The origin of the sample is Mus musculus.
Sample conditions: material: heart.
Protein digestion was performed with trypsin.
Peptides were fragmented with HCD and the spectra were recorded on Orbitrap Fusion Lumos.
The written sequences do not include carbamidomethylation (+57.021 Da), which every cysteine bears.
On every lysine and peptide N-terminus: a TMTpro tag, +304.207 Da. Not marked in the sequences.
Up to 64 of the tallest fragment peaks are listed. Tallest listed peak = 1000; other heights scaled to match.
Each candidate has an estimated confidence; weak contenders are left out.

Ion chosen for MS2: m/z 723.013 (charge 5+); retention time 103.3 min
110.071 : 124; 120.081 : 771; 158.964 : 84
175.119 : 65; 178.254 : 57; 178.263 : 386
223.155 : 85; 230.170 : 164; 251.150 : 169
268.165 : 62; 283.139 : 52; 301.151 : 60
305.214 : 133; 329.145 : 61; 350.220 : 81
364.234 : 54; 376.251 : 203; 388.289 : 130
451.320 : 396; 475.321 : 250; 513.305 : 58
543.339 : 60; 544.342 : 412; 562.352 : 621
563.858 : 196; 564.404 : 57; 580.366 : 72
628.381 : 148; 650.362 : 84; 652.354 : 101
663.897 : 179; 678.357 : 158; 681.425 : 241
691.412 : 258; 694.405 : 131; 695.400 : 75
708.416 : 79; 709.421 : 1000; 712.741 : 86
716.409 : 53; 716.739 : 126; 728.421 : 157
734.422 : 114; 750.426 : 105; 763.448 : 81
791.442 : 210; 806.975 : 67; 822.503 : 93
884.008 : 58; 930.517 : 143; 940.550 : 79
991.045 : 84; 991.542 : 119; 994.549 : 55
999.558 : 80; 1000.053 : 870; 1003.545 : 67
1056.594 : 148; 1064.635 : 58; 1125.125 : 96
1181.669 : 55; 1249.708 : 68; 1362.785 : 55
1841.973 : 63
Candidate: AVSFIGN(deam)GVVIHLPGLFEEAEKNEK (prob. 98%)
Elemental formula: C147[13C]21H267N33[15N]6O47
Monoisotopic mass: 3610.0228 Da
Share of listed intensity explained: 75%
Bond coverage: 19 of 24
Source protein: Adenylosuccinate synthetase isozyme 1 (Adss1, P28650)
Measured neutral mass: 3610.029 Da
Stretches of unproven order: G6-N7, G8-V10, P14-G15, F17-E18
Assigned peaks: Imm-H 110.07, Imm-F 120.08, internal IH-CO 223.16, internal IH 251.15, internal LPG 268.17, intact tag 305.21, internal GN(deam)GV 329.15, internal VIH 350.22, internal IHL 364.23, b1 376.25, y1 451.32, b2 475.32, b3-H2O 544.34, b3 562.35, y4²⁺ 563.86, y2 580.37, y5²⁺ 628.38, y6²⁺ 663.90, a4 681.43, b4-H2O 691.41, y3 694.41, b4 709.42, y7²⁺ 728.42, b12²⁺ 750.43, b13²⁺ 806.98, b5 822.50, b15²⁺ 884.01, y20³⁺ 930.52, b16²⁺ 940.55, y12-H2O²⁺ 991.05, y12-NH3²⁺ 991.54, b7 994.55, y12²⁺ 1000.05, y13²⁺ 1056.59, y14²⁺ 1125.13, y15²⁺ 1181.67, b10 1249.71, b11 1362.79